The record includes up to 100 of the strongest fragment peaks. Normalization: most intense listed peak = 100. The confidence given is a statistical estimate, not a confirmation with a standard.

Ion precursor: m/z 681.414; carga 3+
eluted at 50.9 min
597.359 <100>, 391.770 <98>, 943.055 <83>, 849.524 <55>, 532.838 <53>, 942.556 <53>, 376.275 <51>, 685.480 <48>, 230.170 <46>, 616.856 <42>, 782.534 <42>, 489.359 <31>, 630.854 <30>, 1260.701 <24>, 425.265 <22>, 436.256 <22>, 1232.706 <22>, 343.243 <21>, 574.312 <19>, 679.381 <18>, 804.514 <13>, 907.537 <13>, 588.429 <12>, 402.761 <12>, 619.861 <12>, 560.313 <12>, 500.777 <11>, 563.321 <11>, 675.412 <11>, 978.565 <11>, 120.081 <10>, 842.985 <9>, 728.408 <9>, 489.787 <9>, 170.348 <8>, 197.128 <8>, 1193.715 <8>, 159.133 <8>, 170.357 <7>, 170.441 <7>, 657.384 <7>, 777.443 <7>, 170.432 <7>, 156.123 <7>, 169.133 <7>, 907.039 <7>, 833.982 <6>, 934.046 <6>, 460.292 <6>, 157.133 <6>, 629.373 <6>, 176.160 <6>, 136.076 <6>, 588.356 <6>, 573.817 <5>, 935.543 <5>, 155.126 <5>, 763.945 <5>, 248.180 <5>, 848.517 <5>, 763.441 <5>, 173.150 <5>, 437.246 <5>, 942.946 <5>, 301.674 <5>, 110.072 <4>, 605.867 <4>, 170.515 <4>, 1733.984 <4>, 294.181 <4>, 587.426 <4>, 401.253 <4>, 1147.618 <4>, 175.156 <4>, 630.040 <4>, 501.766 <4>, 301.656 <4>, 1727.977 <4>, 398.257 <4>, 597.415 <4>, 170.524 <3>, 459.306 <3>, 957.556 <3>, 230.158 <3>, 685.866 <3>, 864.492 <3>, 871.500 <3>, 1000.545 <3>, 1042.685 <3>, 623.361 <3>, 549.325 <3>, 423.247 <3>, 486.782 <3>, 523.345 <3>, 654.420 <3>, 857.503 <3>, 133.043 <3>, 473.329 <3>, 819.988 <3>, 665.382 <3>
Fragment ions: 597.36 y8 2+, 391.77 y5 2+, 849.52 b3, 376.28 y1, 685.48 y4, 230.17 intact tag, 782.53 y5, 489.36 y2, 630.85 b6 2+, 1260.70 b6, 425.27 b3 2+, 1232.71 a6, 343.24 y4 2+, 574.31 b5 2+, 679.38 b7 2+, 588.43 y3, 500.78 b4 2+, 675.41 prec-H2O 3+, 120.08 immonium F, 728.41 y10 2+, 197.13 PV internal, 1193.72 y8, 777.44 b9 2+, 169.13 PV-CO internal, 833.98 b10 2+, 588.36 y8-H2O 2+, 294.18 PPV internal, 587.43 b1, 1147.62 b5, 1000.55 b4, 1042.69 y7
Candidate: [TMT6plex]-K[TMT6plex]FDEFLPPVIK[TMT6plex] plus a sodium ion in place of a proton (+21.982 Da), site not determined
Confidence: highly likely, 90%
Protein's organism: Oceanidesulfovibrio marinus
Precursor neutral mass: 2041.220 Da

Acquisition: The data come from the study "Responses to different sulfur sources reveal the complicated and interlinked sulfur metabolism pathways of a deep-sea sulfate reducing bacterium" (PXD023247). The sample originates from Oceanidesulfovibrio marinus. The digest was prepared with trypsin. Instrument and fragmentation method: Q Exactive Plus, HCD.